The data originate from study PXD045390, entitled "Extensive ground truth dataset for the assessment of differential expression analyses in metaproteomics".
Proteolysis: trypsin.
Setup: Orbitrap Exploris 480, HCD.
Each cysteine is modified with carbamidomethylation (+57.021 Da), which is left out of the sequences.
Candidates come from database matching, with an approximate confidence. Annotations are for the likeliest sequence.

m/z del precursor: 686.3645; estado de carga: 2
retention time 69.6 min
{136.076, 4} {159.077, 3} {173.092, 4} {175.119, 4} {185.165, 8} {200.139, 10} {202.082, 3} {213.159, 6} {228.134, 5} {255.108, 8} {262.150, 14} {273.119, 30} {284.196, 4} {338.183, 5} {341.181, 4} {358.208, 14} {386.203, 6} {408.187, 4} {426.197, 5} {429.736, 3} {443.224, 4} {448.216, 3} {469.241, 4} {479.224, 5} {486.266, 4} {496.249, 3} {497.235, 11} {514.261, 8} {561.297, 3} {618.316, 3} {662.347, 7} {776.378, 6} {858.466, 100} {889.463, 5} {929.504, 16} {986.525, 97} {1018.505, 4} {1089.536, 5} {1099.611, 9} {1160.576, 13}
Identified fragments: 858.466 y8; 986.525 y10; 273.119 b3; 929.504 y9; 358.208 a4; 262.150 y2; 497.235 b6-NH3; 200.139 NI-CO internal; 1099.611 y11; 514.261 b6; 255.108 b3-H2O; 662.347 y6; 386.203 b4; 426.197 b5-NH3; 228.134 NI internal; 443.224 b5; 175.119 y1; 486.266 a6; 429.736 y8^2+; 448.216 y4; 159.077 b2; 202.082 SN internal; 496.249 b6-H2O; 561.297 y5
Putative IDs:
#1 ASNIGAPVTLADSR - 99%
Mass error: -0.7 ppm | Bonds covered: 10 of 13 | Measured neutral mass: 1370.714 Da
Probable second peptide in the scan: IVAAEITDNGEIK, charge 2, m/z 686.87; its peaks: 213.159 b2; 284.196 b3; 776.378 y7; 889.463 y8; 1018.505 y9; 1089.536 y10; 1160.576 y11